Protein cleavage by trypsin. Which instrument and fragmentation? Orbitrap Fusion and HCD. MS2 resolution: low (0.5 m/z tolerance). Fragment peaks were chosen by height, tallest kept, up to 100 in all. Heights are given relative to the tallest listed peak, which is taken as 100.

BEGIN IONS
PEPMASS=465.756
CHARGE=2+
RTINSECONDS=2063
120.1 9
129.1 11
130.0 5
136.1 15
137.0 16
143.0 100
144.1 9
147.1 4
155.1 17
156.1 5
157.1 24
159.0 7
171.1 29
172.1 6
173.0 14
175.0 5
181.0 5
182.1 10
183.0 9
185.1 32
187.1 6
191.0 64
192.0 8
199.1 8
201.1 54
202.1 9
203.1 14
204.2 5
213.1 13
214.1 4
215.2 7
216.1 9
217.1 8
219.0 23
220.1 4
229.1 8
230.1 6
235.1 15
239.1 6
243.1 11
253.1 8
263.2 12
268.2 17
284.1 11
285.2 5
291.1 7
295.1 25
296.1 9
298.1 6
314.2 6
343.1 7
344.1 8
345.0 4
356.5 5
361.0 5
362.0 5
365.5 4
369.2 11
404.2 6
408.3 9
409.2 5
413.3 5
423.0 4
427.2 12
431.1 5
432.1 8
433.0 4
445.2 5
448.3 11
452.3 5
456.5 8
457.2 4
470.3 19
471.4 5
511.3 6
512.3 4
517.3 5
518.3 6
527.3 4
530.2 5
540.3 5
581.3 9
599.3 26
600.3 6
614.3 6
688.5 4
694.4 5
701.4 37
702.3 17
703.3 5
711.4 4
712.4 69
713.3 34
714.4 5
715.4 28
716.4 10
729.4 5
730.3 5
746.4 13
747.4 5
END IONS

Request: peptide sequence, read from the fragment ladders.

The precursor at m/z 465.756 with charge 2+ has a neutral mass of 929.497 Da.

y series, read from the C-terminus, starting from water plus a proton (19.018):
y? 155.1: +136.1 = an open gap
y? 268.2: +113.1 = L/I
y? 369.2: +101.0 = T
y? 470.3: +101.1 = T
y? 599.3: +129.0 = E
y? 712.4: +113.1 = L/I
Final y -> MH+: 218.1 = maybe A + F, or A + M(+15.99), or M + S; order not shown

So far the sequence reads [218.1 Da]LETTL[136.1 Da], with masses in place of the unread parts. L is written for L/I.

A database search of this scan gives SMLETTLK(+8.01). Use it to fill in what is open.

218.1 Da is SM, whose residues add up to 218.073.
136.1 Da is K(+8.01), whose residues add up to 136.109.
Calculated mass 929.498 Da; observed 929.497 Da.

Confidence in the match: 0.99
Fragment matches:
ion	m/z
y1 +K(+8.01)	155.1
y2 +L	268.2
y3 +T	369.2
y4 +T	470.3
y5 +E	599.3
y6 +L	712.4
b2 +SM	219.0
y1-H2O	137.0
y4-H2O	452.3
y5-H2O	581.3
y6-H2O	694.4
b2-H2O	201.1
a2	191.0
y4 iso1	471.4
y5 iso1	600.3
y6 iso1	713.3